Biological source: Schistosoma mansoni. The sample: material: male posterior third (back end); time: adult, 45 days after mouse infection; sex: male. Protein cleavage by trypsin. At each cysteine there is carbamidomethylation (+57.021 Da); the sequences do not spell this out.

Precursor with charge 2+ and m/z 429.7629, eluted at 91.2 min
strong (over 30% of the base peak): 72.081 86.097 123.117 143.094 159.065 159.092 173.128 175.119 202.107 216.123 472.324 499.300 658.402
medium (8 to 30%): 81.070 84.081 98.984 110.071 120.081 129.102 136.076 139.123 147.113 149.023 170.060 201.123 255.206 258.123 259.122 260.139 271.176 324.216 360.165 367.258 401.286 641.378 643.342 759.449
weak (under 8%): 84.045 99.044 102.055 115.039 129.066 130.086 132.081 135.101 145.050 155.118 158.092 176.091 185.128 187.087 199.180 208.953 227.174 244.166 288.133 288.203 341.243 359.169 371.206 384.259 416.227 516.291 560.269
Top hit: VTWALIR
Posterior probability: 0.99
Mods: none | Calculated monoisotopic mass: 857.5123 Da | Precursor error: -1.3 ppm | Share of listed intensity explained: 40% | Bonds covered: 6 of 6 | From protein: H(+)-transporting two-sector ATPase (A0A3Q0KP48) | Residues: 567-573
Peaks accounted for: 72.081 = imm(V), 86.097 = imm(L/I), 472.324 = y4+, 159.092 = imm(W), 658.402 = y5+, 175.119 = y1+, 173.128 = a2+, 641.378 = y5-NH3+, 401.286 = y3+, 201.123 = b2+, 271.176 = y2-NH3+, 759.449 = y6+, 288.203 = y2+, 384.259 = y3-NH3+, 158.092 = y1-NH3+, 371.206 = int. WAL, 359.169 = int. TWA